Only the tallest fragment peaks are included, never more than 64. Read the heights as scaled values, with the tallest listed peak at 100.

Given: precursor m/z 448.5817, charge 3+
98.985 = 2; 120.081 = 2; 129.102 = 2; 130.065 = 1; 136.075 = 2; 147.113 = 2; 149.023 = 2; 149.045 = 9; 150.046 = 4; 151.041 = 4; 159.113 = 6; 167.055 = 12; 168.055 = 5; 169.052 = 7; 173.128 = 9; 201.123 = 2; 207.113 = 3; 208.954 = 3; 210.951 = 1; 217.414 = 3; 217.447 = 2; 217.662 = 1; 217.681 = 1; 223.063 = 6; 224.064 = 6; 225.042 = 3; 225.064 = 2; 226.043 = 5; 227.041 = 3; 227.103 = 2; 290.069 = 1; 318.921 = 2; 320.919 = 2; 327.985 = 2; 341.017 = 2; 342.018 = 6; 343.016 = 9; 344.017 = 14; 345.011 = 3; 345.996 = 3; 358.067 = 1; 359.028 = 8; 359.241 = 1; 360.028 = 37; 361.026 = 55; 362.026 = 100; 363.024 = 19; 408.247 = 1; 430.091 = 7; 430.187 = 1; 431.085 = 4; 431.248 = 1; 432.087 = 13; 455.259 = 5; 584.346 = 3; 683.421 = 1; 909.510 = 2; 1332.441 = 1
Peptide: SISFPEVPRSPK
Confidence: strong, 90%
Alternatives: none
Theoretical neutral mass: 1342.7245 Da | Precursor mass error: -0.9 ppm | Share of listed intensity explained: 7% | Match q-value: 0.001 | Neutral mass: 1342.723 Da | Order not fixed by the main ion series: S1-I2, S3-F4, P5-E6, P8-P11
Peak assignments: imm(F) (120.08) | y1-H2O (129.10) | y1 (147.11) | a2 (173.13) | b2 (201.12) | y8^2+ (455.26) | y5 (584.35) | y6 (683.42) | y8 (909.51)

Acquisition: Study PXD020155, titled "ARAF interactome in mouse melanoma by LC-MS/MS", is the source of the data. Origin (species): Mus musculus. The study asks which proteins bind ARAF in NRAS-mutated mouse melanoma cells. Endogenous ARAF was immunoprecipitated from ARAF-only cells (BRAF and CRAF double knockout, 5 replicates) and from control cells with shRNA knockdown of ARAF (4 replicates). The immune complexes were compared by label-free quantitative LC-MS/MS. Sample conditions: strain: NRAS-mutated mouse melanoma cells; material: cultured melanoma cells; medium: HAM F-12 with 10% fetal bovine serum; extract: anti-ARAF immunoprecipitation, on-bead tryptic digest. The protein sample was treated with trypsin for digestion. Spectra were recorded on Q Exactive HF-X using HCD fragmentation.